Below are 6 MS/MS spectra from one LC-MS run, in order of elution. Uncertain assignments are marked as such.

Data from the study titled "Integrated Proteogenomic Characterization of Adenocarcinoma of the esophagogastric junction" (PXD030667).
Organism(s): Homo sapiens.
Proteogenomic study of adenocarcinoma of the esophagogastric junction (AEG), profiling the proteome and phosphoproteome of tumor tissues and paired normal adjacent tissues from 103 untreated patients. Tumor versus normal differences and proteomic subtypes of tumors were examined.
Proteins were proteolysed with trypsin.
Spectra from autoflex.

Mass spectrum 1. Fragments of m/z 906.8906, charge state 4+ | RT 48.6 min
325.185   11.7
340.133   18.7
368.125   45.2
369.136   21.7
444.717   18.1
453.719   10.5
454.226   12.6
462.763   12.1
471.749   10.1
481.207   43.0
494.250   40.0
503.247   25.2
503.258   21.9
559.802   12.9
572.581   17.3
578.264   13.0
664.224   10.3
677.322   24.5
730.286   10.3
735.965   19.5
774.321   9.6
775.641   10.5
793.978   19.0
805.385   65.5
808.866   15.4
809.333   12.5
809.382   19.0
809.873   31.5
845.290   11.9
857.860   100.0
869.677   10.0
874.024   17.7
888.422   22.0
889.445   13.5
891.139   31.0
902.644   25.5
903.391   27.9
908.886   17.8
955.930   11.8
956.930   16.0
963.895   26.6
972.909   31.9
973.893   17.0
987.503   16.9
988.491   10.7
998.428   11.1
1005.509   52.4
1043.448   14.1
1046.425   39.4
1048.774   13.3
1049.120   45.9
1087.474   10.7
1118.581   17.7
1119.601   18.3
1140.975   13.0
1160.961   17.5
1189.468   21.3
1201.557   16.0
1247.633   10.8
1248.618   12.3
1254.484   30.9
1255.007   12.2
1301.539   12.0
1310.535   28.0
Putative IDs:
1) M[Oxidation]GYLPVQTVLEGDNM[Oxidation]ETPASSPQLSHDDTHS[Phospho]R, very low
2) M[Oxidation]GYLPVQTVLEGDNM[Oxidation]ETPASSPQLSHDDT[Phospho]HSR, very low
3) M[Oxidation]GYLPVQTVLEGDNM[Oxidation]ETPASSPQLS[Phospho]HDDTHSR, very low
4) M[Oxidation]GYLPVQTVLEGDNM[Oxidation]ETPASS[Phospho]PQLSHDDTHSR, very low
The peaks do not settle the modification site.
From protein: Isoform 9 of Dystrophin (DMD, P11532-15); Protein positions: 932-963
Fragment ions, taking the likeliest candidate:
325.185   11.7 "int(PVQ)"
340.133   18.7 "a3"
368.125   45.2 "b3"
369.136   21.7 "none"
444.717   18.1 "none"
453.719   10.5 "none"
454.226   12.6 "none"
462.763   12.1 "none"
471.749   10.1 "none"
481.207   43.0 "b4"
494.250   40.0 "none"
503.247   25.2 "none"
503.258   21.9 "none"
559.802   12.9 "none"
572.581   17.3 "none"
578.264   13.0 "b5"
664.224   10.3 "none"
677.322   24.5 "b6"
730.286   10.3 "none"
735.965   19.5 "y19+++"
774.321   9.6 "y20+++"
775.641   10.5 "none"
793.978   19.0 "none"
805.385   65.5 "b7"
808.866   15.4 "y15-H3PO4++"
809.333   12.5 "y14++"
809.382   19.0 "none"
809.873   31.5 "none"
845.290   11.9 "none"
857.860   100.0 "y15++"
869.677   10.0 "none"
874.024   17.7 "y23+++"
888.422   22.0 "b8-H2O"
889.445   13.5 "none"
891.139   31.0 "none"
902.644   25.5 "parent-NH3++++"
903.391   27.9 "none"
908.886   17.8 "none"
955.930   11.8 "none"
956.930   16.0 "none"
963.895   26.6 "y17-H2O++"
972.909   31.9 "y17++"
973.893   17.0 "none"
987.503   16.9 "b9-H2O"
988.491   10.7 "b9-NH3"
998.428   11.1 "none"
1005.509   52.4 "b9"
1043.448   14.1 "none"
1046.425   39.4 "y18++"
1048.774   13.3 "y28+++"
1049.120   45.9 "none"
1087.474   10.7 "none"
1118.581   17.7 "b10"
1119.601   18.3 "none"
1140.975   13.0 "none"
1160.961   17.5 "y20++"
1189.468   21.3 "y21++"
1201.557   16.0 "none"
1247.633   10.8 "b11"
1248.618   12.3 "none"
1254.484   30.9 "none"
1255.007   12.2 "none"
1301.539   12.0 "y23-H2O++"
1310.535   28.0 "y23++"

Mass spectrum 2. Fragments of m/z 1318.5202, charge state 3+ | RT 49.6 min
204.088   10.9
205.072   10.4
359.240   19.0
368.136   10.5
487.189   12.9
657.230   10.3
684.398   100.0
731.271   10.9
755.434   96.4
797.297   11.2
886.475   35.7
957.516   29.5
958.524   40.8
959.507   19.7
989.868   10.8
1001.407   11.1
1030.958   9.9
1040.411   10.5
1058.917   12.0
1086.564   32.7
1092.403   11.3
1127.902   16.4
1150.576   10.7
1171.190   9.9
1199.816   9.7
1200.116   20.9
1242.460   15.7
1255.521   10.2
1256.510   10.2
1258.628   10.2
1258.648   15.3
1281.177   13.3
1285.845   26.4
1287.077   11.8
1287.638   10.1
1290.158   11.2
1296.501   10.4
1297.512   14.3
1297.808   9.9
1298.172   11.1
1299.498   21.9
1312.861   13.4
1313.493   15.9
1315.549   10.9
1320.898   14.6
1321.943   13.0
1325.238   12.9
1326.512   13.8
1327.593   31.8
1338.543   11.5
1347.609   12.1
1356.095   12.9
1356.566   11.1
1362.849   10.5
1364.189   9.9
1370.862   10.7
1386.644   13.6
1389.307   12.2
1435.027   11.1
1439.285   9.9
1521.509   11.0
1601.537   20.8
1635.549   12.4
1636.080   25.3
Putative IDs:
1) IDEPST[Phospho]PYHSM[Oxidation]M[Oxidation]GDDEDAC[Carbamidomethyl]SDTEATEAMAPDILAR, very low
2) IDEPSTPYHSM[Oxidation]M[Oxidation]GDDEDAC[Carbamidomethyl]S[Phospho]DTEATEAMAPDILAR, very low
3) IDEPS[Phospho]TPYHSM[Oxidation]M[Oxidation]GDDEDAC[Carbamidomethyl]SDTEATEAMAPDILAR, very low
4) IDEPSTPYHSM[Oxidation]M[Oxidation]GDDEDAC[Carbamidomethyl]SDT[Phospho]EATEAMAPDILAR, very low
The peaks do not settle the modification site.
Fragment ions, taking the likeliest candidate:
204.088   10.9 "none"
205.072   10.4 "none"
359.240   19.0 "y3"
368.136   10.5 "none"
487.189   12.9 "none"
657.230   10.3 "none"
684.398   100.0 "y6"
731.271   10.9 "none"
755.434   96.4 "y7"
797.297   11.2 "none"
886.475   35.7 "y8"
957.516   29.5 "y9"
958.524   40.8 "none"
959.507   19.7 "none"
989.868   10.8 "none"
1001.407   11.1 "none"
1030.958   9.9 "none"
1040.411   10.5 "none"
1058.917   12.0 "none"
1086.564   32.7 "y10"
1092.403   11.3 "none"
1127.902   16.4 "none"
1150.576   10.7 "none"
1171.190   9.9 "none"
1199.816   9.7 "none"
1200.116   20.9 "none"
1242.460   15.7 "none"
1255.521   10.2 "none"
1256.510   10.2 "b11-H3PO4"
1258.628   10.2 "none"
1258.648   15.3 "y12"
1281.177   13.3 "none"
1285.845   26.4 "parent-H3PO4+++"
1287.077   11.8 "none"
1287.638   10.1 "none"
1290.158   11.2 "none"
1296.501   10.4 "none"
1297.512   14.3 "none"
1297.808   9.9 "none"
1298.172   11.1 "none"
1299.498   21.9 "none"
1312.861   13.4 "parent-NH3+++"
1313.493   15.9 "none"
1315.549   10.9 "none"
1320.898   14.6 "none"
1321.943   13.0 "none"
1325.238   12.9 "none"
1326.512   13.8 "none"
1327.593   31.8 "none"
1338.543   11.5 "none"
1347.609   12.1 "none"
1356.095   12.9 "none"
1356.566   11.1 "none"
1362.849   10.5 "none"
1364.189   9.9 "none"
1370.862   10.7 "none"
1386.644   13.6 "none"
1389.307   12.2 "none"
1435.027   11.1 "none"
1439.285   9.9 "none"
1521.509   11.0 "none"
1601.537   20.8 "none"
1635.549   12.4 "b29++"
1636.080   25.3 "none"

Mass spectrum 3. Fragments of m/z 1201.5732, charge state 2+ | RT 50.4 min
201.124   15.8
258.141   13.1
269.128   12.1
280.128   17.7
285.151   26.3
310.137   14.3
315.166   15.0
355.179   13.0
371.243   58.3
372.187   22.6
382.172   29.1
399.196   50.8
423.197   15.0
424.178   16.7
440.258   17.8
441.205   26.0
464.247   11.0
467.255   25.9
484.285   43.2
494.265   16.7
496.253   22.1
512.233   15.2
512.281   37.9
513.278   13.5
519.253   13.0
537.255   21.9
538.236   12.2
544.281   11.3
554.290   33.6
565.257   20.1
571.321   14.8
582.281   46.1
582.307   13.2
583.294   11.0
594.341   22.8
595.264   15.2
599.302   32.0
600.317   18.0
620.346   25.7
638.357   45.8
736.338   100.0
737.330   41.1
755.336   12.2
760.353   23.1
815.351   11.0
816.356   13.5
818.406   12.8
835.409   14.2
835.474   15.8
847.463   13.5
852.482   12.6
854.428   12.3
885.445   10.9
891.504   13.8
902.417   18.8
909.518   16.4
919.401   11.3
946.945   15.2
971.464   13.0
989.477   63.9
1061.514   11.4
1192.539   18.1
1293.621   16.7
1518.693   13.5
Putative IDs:
1) GNLNLSPTSPETMAGPVPTS[Phospho]PVR, fairly high
Modifications: phosphorylation on S20; Precursor error: -1.3 ppm; Cleavages seen: 10 of 22; From protein: Intermembrane lipid transfer protein VPS13B (VPS13B, Q7Z7G8); Protein positions: 1244-1266
Fragment ions:
201.124   15.8 "int(LS)"
258.141   13.1 "none"
269.128   12.1 "none"
280.128   17.7 "none"
285.151   26.3 "b3"
310.137   14.3 "none"
315.166   15.0 "int(NLS)"
355.179   13.0 "none"
371.243   58.3 "y3"
372.187   22.6 "none"
382.172   29.1 "b4-NH3"
399.196   50.8 "b4"
423.197   15.0 "none"
424.178   16.7 "none"
440.258   17.8 "y4-H3PO4"
441.205   26.0 "none"
464.247   11.0 "none"
467.255   25.9 "none"
484.285   43.2 "a5"
494.265   16.7 "b5-H2O"
496.253   22.1 "none"
512.233   15.2 "int(PTSPE)"
512.281   37.9 "b5"
513.278   13.5 "none"
519.253   13.0 "none"
537.255   21.9 "none"
538.236   12.2 "y4"
544.281   11.3 "none"
554.290   33.6 "none"
565.257   20.1 "none"
571.321   14.8 "none"
582.281   46.1 "b6-NH3"
582.307   13.2 "none"
583.294   11.0 "none"
594.341   22.8 "none"
595.264   15.2 "none"
599.302   32.0 "none"
600.317   18.0 "none"
620.346   25.7 "none"
638.357   45.8 "y6-H3PO4"
736.338   100.0 "y6"
737.330   41.1 "none"
755.336   12.2 "none"
760.353   23.1 "none"
815.351   11.0 "none"
816.356   13.5 "none"
818.406   12.8 "none"
835.409   14.2 "y7"
835.474   15.8 "none"
847.463   13.5 "none"
852.482   12.6 "none"
854.428   12.3 "none"
885.445   10.9 "none"
891.504   13.8 "y9-H3PO4"
902.417   18.8 "y17++"
909.518   16.4 "none"
919.401   11.3 "none"
946.945   15.2 "none"
971.464   13.0 "y9-H2O"
989.477   63.9 "y9"
1061.514   11.4 "none"
1192.539   18.1 "none"
1293.621   16.7 "none"
1518.693   13.5 "y14"

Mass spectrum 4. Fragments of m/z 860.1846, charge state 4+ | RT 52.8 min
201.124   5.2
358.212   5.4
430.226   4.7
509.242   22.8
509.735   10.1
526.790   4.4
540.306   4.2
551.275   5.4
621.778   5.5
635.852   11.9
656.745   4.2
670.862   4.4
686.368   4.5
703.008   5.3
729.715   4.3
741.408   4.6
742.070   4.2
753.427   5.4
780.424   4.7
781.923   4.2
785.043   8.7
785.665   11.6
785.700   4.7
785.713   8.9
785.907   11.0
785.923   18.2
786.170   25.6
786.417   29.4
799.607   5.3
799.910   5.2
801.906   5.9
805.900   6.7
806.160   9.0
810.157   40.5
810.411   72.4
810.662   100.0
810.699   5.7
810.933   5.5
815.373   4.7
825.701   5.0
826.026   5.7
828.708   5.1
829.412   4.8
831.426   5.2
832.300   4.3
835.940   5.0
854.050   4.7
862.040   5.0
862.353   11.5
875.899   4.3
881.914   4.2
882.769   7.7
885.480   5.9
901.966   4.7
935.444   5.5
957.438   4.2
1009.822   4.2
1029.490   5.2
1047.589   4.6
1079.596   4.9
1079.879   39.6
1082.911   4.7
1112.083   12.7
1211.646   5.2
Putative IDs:
1) TVPLFPHPPVPSLSTSESKPPPQPS[Phospho]PPTSPVR, low
2) TVPLFPHPPVPSLSTSESKPPPQPSPPTS[Phospho]PVR, very low
3) TVPLFPHPPVPSLSTS[Phospho]ESKPPPQPSPPTSPVR, very low
4) TVPLFPHPPVPSLS[Phospho]TSESKPPPQPSPPTSPVR, very low
The peaks do not settle the modification site.
Fragment ions, taking the likeliest candidate:
201.124   5.2 "b2"
358.212   5.4 "none"
430.226   4.7 "none"
509.242   22.8 "y9++"
509.735   10.1 "none"
526.790   4.4 "none"
540.306   4.2 "b5-H2O"
551.275   5.4 "y15+++"
621.778   5.5 "none"
635.852   11.9 "none"
656.745   4.2 "none"
670.862   4.4 "none"
686.368   4.5 "none"
703.008   5.3 "none"
729.715   4.3 "none"
741.408   4.6 "none"
742.070   4.2 "none"
753.427   5.4 "y7"
780.424   4.7 "none"
781.923   4.2 "none"
785.043   8.7 "y22+++"
785.665   11.6 "none"
785.700   4.7 "none"
785.713   8.9 "none"
785.907   11.0 "none"
785.923   18.2 "b15++"
786.170   25.6 "none"
786.417   29.4 "none"
799.607   5.3 "none"
799.910   5.2 "none"
801.906   5.9 "none"
805.900   6.7 "none"
806.160   9.0 "none"
810.157   40.5 "y30++++"
810.411   72.4 "y30++++ 13C"
810.662   100.0 "y30++++ 13C2"
810.699   5.7 "none"
810.933   5.5 "none"
815.373   4.7 "none"
825.701   5.0 "none"
826.026   5.7 "none"
828.708   5.1 "none"
829.412   4.8 "none"
831.426   5.2 "none"
832.300   4.3 "none"
835.940   5.0 "none"
854.050   4.7 "none"
862.040   5.0 "none"
862.353   11.5 "none"
875.899   4.3 "none"
881.914   4.2 "y16-H2O++"
882.769   7.7 "y25+++"
885.480   5.9 "y17-H3PO4++"
901.966   4.7 "none"
935.444   5.5 "none"
957.438   4.2 "none"
1009.822   4.2 "y28+++"
1029.490   5.2 "none"
1047.589   4.6 "none"
1079.596   4.9 "none"
1079.879   39.6 "y30+++"
1082.911   4.7 "none"
1112.083   12.7 "none"
1211.646   5.2 "none"

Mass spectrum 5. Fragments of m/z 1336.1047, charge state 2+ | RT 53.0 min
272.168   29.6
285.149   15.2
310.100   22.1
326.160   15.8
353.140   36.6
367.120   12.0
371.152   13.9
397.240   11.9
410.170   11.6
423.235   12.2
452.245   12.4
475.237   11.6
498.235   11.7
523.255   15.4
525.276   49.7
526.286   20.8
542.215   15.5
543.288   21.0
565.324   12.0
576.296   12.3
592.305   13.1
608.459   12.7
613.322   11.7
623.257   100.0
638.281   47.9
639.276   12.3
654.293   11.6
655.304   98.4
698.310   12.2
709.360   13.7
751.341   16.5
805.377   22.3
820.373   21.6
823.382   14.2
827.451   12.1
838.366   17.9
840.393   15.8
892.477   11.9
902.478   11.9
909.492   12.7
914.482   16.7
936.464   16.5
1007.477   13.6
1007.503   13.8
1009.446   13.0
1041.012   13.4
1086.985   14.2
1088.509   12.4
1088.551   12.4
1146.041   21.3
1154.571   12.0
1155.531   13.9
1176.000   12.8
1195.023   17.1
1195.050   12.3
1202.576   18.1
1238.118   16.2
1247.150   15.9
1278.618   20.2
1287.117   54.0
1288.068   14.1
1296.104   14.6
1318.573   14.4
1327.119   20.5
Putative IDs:
1) GLNPDGTPALSTLGGFS[Phospho]PASKPSS[Phospho]PR, low
2) GLNPDGTPALSTLGGFSPAS[Phospho]KPSS[Phospho]PR, very low
3) GLNPDGTPALST[Phospho]LGGFSPASKPSS[Phospho]PR, very low
4) GLNPDGTPALS[Phospho]TLGGFSPASKPSS[Phospho]PR, very low
The peaks do not settle the modification site.
From protein: Cyclin-L1 (CCNL1, Q9UK58); Protein positions: 319-344
Fragment ions, taking the likeliest candidate:
272.168   29.6 "y2"
285.149   15.2 "b3"
310.100   22.1 "none"
326.160   15.8 "none"
353.140   36.6 "none"
367.120   12.0 "none"
371.152   13.9 "int(PDGT)"
397.240   11.9 "none"
410.170   11.6 "none"
423.235   12.2 "none"
452.245   12.4 "none"
475.237   11.6 "none"
498.235   11.7 "none"
523.255   15.4 "none"
525.276   49.7 "y5-H3PO4"
526.286   20.8 "none"
542.215   15.5 "none"
543.288   21.0 "none"
565.324   12.0 "none"
576.296   12.3 "none"
592.305   13.1 "none"
608.459   12.7 "none"
613.322   11.7 "none"
623.257   100.0 "none"
638.281   47.9 "none"
639.276   12.3 "none"
654.293   11.6 "none"
655.304   98.4 "b7"
698.310   12.2 "none"
709.360   13.7 "none"
751.341   16.5 "y6"
805.377   22.3 "b9-H2O"
820.373   21.6 "y7-H2O"
823.382   14.2 "b9"
827.451   12.1 "none"
838.366   17.9 "y7"
840.393   15.8 "none"
892.477   11.9 "none"
902.478   11.9 "none"
909.492   12.7 "none"
914.482   16.7 "none"
936.464   16.5 "b10"
1007.477   13.6 "none"
1007.503   13.8 "none"
1009.446   13.0 "none"
1041.012   13.4 "none"
1086.985   14.2 "none"
1088.509   12.4 "none"
1088.551   12.4 "none"
1146.041   21.3 "none"
1154.571   12.0 "none"
1155.531   13.9 "none"
1176.000   12.8 "none"
1195.023   17.1 "none"
1195.050   12.3 "none"
1202.576   18.1 "none"
1238.118   16.2 "none"
1247.150   15.9 "none"
1278.618   20.2 "none"
1287.117   54.0 "parent-H3PO4++"
1288.068   14.1 "none"
1296.104   14.6 "none"
1318.573   14.4 "none"
1327.119   20.5 "none"

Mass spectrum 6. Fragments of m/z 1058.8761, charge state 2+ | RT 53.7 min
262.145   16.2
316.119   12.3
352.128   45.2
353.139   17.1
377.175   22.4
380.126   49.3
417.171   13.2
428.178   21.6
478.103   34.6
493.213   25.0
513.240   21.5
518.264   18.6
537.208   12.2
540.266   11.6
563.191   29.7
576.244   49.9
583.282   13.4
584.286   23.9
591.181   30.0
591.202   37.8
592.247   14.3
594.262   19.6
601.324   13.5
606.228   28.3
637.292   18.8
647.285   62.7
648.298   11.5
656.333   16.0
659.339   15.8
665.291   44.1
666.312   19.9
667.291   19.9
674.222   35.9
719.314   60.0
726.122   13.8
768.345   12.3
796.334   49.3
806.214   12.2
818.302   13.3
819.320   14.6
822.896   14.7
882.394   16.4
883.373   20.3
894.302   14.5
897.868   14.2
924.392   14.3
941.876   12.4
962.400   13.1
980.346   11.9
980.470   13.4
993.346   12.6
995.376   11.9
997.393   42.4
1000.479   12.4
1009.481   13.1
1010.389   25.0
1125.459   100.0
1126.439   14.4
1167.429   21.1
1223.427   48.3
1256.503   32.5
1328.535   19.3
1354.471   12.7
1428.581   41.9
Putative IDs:
1) M[Oxidation]S[Phospho]YLTAMGADYLS[Phospho]C[Carbamidomethyl]DSR, high
Modifications: oxidation on M1, phosphorylation on S2, phosphorylation on S13 and carbamidomethylation on C14; Precursor error: -0.6 ppm; Cleavages seen: 8 of 16; From protein: Tight junction protein 2 (TJP2, Q9UDY2); Protein positions: 901-917
Fragment ions:
262.145   16.2 "y2"
316.119   12.3 "none"
352.128   45.2 "none"
353.139   17.1 "none"
377.175   22.4 "y3"
380.126   49.3 "b3-H3PO4"
417.171   13.2 "none"
428.178   21.6 "none"
478.103   34.6 "b3"
493.213   25.0 "b4-H3PO4"
513.240   21.5 "none"
518.264   18.6 "none"
537.208   12.2 "y4"
540.266   11.6 "none"
563.191   29.7 "a4"
576.244   49.9 "none"
583.282   13.4 "none"
584.286   23.9 "none"
591.181   30.0 "b4"
591.202   37.8 "none"
592.247   14.3 "none"
594.262   19.6 "b5-H3PO4"
601.324   13.5 "none"
606.228   28.3 "y5-H3PO4"
637.292   18.8 "none"
647.285   62.7 "none"
648.298   11.5 "none"
656.333   16.0 "none"
659.339   15.8 "none"
665.291   44.1 "b6-H3PO4"
666.312   19.9 "none"
667.291   19.9 "none"
674.222   35.9 "b5-H2O"
719.314   60.0 "y6-H3PO4"
726.122   13.8 "none"
768.345   12.3 "none"
796.334   49.3 "b7-H3PO4"
806.214   12.2 "none"
818.302   13.3 "none"
819.320   14.6 "none"
822.896   14.7 "none"
882.394   16.4 "none"
883.373   20.3 "none"
894.302   14.5 "b7"
897.868   14.2 "none"
924.392   14.3 "b9-H3PO4"
941.876   12.4 "none"
962.400   13.1 "none"
980.346   11.9 "y7"
980.470   13.4 "none"
993.346   12.6 "none"
995.376   11.9 "none"
997.393   42.4 "y8-H3PO4"
1000.479   12.4 "none"
1009.481   13.1 "none"
1010.389   25.0 "none"
1125.459   100.0 "y10-H3PO4"
1126.439   14.4 "none"
1167.429   21.1 "none"
1223.427   48.3 "y10"
1256.503   32.5 "y11-H3PO4"
1328.535   19.3 "none"
1354.471   12.7 "y11"
1428.581   41.9 "y13-H3PO4"